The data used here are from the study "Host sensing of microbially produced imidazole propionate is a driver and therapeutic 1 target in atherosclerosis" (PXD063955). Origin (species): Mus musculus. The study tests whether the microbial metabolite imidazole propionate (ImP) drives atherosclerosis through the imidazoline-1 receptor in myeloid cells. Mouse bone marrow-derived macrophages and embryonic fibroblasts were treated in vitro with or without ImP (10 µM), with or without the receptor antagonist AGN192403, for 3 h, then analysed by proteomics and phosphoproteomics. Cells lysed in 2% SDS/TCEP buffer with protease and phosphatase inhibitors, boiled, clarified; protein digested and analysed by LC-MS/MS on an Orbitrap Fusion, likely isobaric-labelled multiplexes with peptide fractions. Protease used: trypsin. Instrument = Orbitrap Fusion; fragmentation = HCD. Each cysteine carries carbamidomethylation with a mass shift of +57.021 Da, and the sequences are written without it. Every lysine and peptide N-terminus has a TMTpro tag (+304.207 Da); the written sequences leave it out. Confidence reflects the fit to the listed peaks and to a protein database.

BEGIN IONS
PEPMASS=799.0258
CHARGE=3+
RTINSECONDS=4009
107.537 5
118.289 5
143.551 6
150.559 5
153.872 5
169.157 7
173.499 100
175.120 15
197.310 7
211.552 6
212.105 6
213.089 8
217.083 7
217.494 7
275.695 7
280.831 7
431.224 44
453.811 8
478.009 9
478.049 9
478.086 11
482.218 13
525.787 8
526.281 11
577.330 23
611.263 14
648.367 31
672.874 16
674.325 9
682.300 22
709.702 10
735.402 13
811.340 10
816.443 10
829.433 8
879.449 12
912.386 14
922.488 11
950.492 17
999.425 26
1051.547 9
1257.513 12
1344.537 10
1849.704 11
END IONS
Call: NTGASSGATSEESTEAEFCR
Assignment confidence: almost certain
Competing matches: -
PTMs: only the fixed ones; Chemical formula: C89[13C]7H152N26[15N]2O41S; Precursor error: -0.4 ppm; Explained intensity: 41%; Bond coverage: 14 of 19; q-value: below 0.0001; Protein: Stromal interaction molecule 1 (Stim1, P70302); Location: 31-50; Precursor neutral mass: 2394.056 Da; Order taken from the database: N1-G3, S6-G7, F18-C19
Ion assignments:
648.367: b4+
999.425: y8+
577.330: b3+
682.300: y5+
950.492: b8+
175.120: y1+
611.263: y4+
912.386: y7+
482.218: y3+
735.402: b5+
1257.513: y10+
879.449: b7+
811.340: y6+
1344.537: y11+
1051.547: b9+
217.083: internal SE